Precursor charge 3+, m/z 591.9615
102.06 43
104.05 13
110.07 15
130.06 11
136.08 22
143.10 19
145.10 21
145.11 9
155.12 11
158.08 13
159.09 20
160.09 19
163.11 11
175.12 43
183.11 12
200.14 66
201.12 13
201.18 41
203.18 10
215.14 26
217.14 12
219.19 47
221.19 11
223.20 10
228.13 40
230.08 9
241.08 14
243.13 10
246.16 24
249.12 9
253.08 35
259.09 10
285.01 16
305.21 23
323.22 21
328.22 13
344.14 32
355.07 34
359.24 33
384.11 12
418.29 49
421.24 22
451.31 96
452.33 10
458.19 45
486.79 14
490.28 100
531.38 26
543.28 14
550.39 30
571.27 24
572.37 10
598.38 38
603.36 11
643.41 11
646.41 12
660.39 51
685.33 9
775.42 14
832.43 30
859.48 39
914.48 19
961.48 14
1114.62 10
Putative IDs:
1. NIDDIIEEGDGIMIAR - 99%
Modifications: none
Chemical formula: C74H124N20O28S
Monoisotopic mass: 1772.8615 Da
Mass error: +0.7 ppm
Explained intensity: 39%
Order taken from the database: N1-I2, I6-E7
Fragment matches: [(175.12, "y1"), (246.16, "y2"), (359.24, "y3"), (490.28, "y4"), (603.36, "y5"), (660.39, "y6"), (775.42, "y7"), (832.43, "y8"), (961.48, "y9"), (228.13, "b2"), (458.19, "b4"), (571.27, "b5"), (200.14, "a2"), (543.28, "a5"), (230.08, "internal GDG"), (344.14, "internal IDD"), (102.06, "imm E"), (104.05, "imm M")]

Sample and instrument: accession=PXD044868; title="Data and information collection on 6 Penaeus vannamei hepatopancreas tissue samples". Material from Penaeus vannamei was analysed. Sample details: material: hepatopancreas; treatment: white spot syndrome virus infection; time: 12 h post infection. Digest: trypsin. The instrument in this experiment was Q Exactive HF.